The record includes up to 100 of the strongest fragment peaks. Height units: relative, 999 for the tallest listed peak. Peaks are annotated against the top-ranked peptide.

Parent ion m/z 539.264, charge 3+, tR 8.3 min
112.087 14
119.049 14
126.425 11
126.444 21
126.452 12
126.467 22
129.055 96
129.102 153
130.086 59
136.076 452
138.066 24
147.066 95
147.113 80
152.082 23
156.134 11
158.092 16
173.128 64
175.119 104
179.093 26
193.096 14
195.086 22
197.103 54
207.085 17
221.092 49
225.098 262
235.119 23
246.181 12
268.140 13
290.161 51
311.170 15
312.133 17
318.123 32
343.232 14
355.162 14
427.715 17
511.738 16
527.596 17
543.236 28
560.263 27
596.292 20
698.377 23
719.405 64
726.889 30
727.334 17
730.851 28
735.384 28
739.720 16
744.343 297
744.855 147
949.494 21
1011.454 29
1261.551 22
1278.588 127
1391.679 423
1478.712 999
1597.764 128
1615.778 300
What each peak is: 175.119: y1 | 560.263: y4 | 744.343: y6 | 596.292: y9++ | 1278.588: y10 | 1391.679: y11 | 1478.712: y12 | 225.098: b2 | 158.092: y1-NH3 | 318.123: y2-NH3 | 543.236: y4-NH3 | 1261.551: y10-NH3 | 730.851: y12-H2O++ | 207.085: b2-H2O | 427.715: b7-H2O++ | 197.103: a2 | 1615.778: parent | 112.087: Imm-R-NH3 | 136.076: Imm-Y
Match: HSLSYQRPSPQC(cam)R
Confidence: secure, 99%
Lower-ranked matches: none in contention
Formula: C67H106N24O21S
Cleavages seen: 7 of 12
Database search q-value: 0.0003
Protein's organism: Sordaria macrospora

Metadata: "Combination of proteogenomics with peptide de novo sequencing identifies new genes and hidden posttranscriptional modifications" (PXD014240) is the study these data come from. Material from Sordaria macrospora was analysed. Digestion of the proteins employed trypsin.